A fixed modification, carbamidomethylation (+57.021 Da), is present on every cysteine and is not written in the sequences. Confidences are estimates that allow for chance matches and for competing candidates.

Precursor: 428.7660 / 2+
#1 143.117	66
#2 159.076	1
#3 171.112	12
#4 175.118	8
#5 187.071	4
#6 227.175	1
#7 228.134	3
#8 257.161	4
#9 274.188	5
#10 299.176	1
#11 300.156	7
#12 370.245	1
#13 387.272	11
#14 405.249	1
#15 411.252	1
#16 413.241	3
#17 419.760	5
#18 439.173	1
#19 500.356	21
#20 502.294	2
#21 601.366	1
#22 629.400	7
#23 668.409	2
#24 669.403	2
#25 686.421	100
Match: GIGELIVR
Match probability: 0.99
Modifications: none | Theoretical neutral mass: 855.5178 Da | Precursor mass error: -0.4 ppm | Intensity explained: 96% | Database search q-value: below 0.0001 | Observed mass: 855.517 Da | Stretches of unproven order: G1-I2
Fragment annotation: {"a2+": 143.117, "GE-CO internal": 159.076, "b2+": 171.112, "y1+": 175.118, "GE internal": 187.071, "LI internal": 227.175, "b3+": 228.134, "y2-NH3+": 257.161, "y2+": 274.188, "IGE internal": 300.156, "y3-NH3+": 370.245, "y3+": 387.272, "IGEL internal": 413.241, "precursor-H2O++": 419.760, "y4+": 500.356, "y5+": 629.400, "y6-H2O+": 668.409, "y6+": 686.421}

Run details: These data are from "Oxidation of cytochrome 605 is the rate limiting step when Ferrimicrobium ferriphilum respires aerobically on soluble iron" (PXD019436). The sample analysed here came from Ferrimicrobium acidiphilum DSM 19497. Sample conditions: strain: DSM 19497; material: cells. The digesting enzyme was trypsin. Run on Orbitrap Fusion, fragmented with HCD.